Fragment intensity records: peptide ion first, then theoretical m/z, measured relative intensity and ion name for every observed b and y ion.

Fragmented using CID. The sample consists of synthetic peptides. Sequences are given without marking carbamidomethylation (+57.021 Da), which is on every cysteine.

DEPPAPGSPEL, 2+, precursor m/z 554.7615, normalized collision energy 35
245.077   0.031 b2
261.145   0.008 y2
342.130   0.014 b3
358.197   0.068 y3
439.182   0.033 b4
445.229   0.021 y4
502.251   0.034 y5
510.219   0.660 b5
599.304   1.000 y6
607.272   0.049 b6
664.294   0.011 b7
670.341   0.013 y7
751.326   0.075 b8
767.393   0.011 y8
848.378   0.019 b9
864.446   0.050 y9
977.421   0.126 b10
993.489   0.001 y10

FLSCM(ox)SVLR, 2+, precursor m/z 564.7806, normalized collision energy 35
175.119   0.087 y1
261.160   0.253 b2
288.203   0.139 y2
311.173   0.035 y5²⁺
348.192   0.101 b3
387.271   0.053 y3
391.188   0.077 y6²⁺
434.704   0.488 y7²⁺
474.303   0.158 y4
491.246   0.279 y8²⁺
508.222   0.132 b4
621.339   0.192 y5
655.258   0.063 b5
742.290   0.028 b6
781.370   0.250 y6
841.358   0.052 b7
868.402   1.000 y7
954.442   0.088 b8
981.486   0.074 y8

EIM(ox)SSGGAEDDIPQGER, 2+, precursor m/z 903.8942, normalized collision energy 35
304.162   0.002 y2
361.183   0.024 y3
390.169   0.008 b3
477.201   0.004 b4
489.242   0.018 y4
564.233   0.006 b5
586.294   1.000 y5
593.770   0.001 y11²⁺
621.255   0.002 b6
622.281   0.001 y12²⁺
665.797   0.001 y13²⁺
678.276   0.008 b7
699.378   0.071 y6
709.313   0.007 y14²⁺
749.313   0.026 b8
782.831   0.065 y15²⁺
814.405   0.042 y7
839.373   0.004 y16²⁺
878.356   0.029 b9
929.432   0.083 y8
993.383   0.015 b10
1058.475   0.082 y9
1108.410   0.046 b11
1129.512   0.030 y10
1186.533   0.050 y11
1221.494   0.442 b12
1243.555   0.099 y12
1318.547   0.002 b13
1330.587   0.033 y13
1417.619   0.038 y14
1446.605   0.015 b14
1503.627   0.005 b15
1564.654   0.003 y15
1632.669   0.021 b16

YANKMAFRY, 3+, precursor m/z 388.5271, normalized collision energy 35
182.081   0.014 y1
235.108   0.138 b2
239.126   0.007 b4²⁺
243.129   0.051 y3²⁺
278.648   0.036 y4²⁺
304.647   0.034 b5²⁺
338.182   0.030 y2
340.165   0.052 b6²⁺
344.168   0.063 y5²⁺
349.151   0.013 b3
408.215   0.033 y6²⁺
413.699   0.007 b7²⁺
465.237   0.725 y7²⁺
477.246   0.115 b4
485.251   0.245 y3
491.750   0.093 b8²⁺
500.755   1.000 y8²⁺
556.288   0.262 y4
608.286   0.026 b5
679.323   0.012 b6
687.328   0.050 y5
815.423   0.001 y6

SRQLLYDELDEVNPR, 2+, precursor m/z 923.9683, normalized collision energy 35
272.172   0.038 y2
372.199   0.016 b3
386.215   0.026 y3
438.732   0.001 b7²⁺
485.283   0.247 y4
486.243   0.068 y8²⁺
503.254   0.005 b8²⁺
543.757   0.003 y9²⁺
598.367   0.055 b5
614.326   0.899 y5
617.309   0.009 b10²⁺
625.288   0.003 y10²⁺
729.353   0.072 y6
731.365   0.006 b12²⁺
738.372   0.002 y12²⁺
761.430   0.073 b6
788.386   0.005 b13²⁺
802.402   0.006 y13²⁺
836.912   0.008 b14²⁺
842.437   0.170 y7
876.457   1.000 b7
880.452   0.035 y14²⁺
971.479   0.778 y8
1005.500   0.127 b8
1086.506   0.164 y9
1118.584   0.041 b9
1233.611   0.890 b10
1249.570   0.196 y10
1362.654   0.277 y11
1461.722   0.054 b12
1475.738   0.055 y12
1575.765   0.135 b13
1603.796   0.043 y13
1672.818   0.010 b14